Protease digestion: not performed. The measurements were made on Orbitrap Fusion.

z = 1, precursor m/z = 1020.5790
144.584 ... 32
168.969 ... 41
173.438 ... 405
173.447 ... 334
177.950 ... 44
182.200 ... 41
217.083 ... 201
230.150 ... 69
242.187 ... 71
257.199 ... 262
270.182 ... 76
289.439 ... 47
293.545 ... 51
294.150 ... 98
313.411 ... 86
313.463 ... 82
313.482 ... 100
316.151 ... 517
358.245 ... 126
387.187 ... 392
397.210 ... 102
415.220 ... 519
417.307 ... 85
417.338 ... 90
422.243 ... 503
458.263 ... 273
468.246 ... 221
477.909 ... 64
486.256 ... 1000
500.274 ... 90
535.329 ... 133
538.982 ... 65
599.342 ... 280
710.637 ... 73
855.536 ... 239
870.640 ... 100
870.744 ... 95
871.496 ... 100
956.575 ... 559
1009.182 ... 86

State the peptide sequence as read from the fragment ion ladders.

Precursor m/z 1020.5790, charge 1+, neutral mass 1019.572 Da.

From the C-terminus, the y series, with water plus one proton (19.018) as its origin:
y2 294.150: +275.132 = possibly F + Q, or K + M(+15.99) (order not shown)
y3 422.243: +128.093 = K
y4 535.329: +113.086 = L/I
Last y ion to whole peptide (MH+): 485.25 = a stretch of undetermined residues

b fragments, read from the N-terminus, starting with one proton (1.007):
b2 217.083: +216.076 = possibly C + L/I, or D + T, or E + S (order not shown)
b3 316.151: +99.068 = V
b4 415.220: +99.069 = V
b5 486.256: +71.036 = A
b6 599.342: +113.086 = L/I
b8 855.536: +256.194 = possibly K + K
(MH+ - H2O) less the final b ion: 147.03 = M(+15.99)

b 855.536 plus y 294.150 differs from the neutral mass plus two protons by 128.10 = K

The steps fix (216.076 Da)VVALKKM[Oxidation], where a mass stands for residues that they leave open. I and L are not distinguished.

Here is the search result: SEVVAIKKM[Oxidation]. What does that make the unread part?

216.076 = SE (calculated 216.075)
Calculated mass 1019.569 Da; observed 1019.572 Da.

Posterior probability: 99%
Peaks accounted for:
294.150 → y_2
422.243 → y_3
535.329 → y_4
217.083 → b_2
316.151 → b_3
415.220 → b_4
486.256 → b_5
599.342 → b_6
855.536 → b_8
230.150 → y_2-CH4SO
358.245 → y_3-CH4SO
397.210 → b_4-H2O
468.246 → b_5-H2O
458.263 → a_5
956.575 → precursor-CH4SO
242.187 → internal-IK
257.199 → internal-KK
270.182 → internal-VVA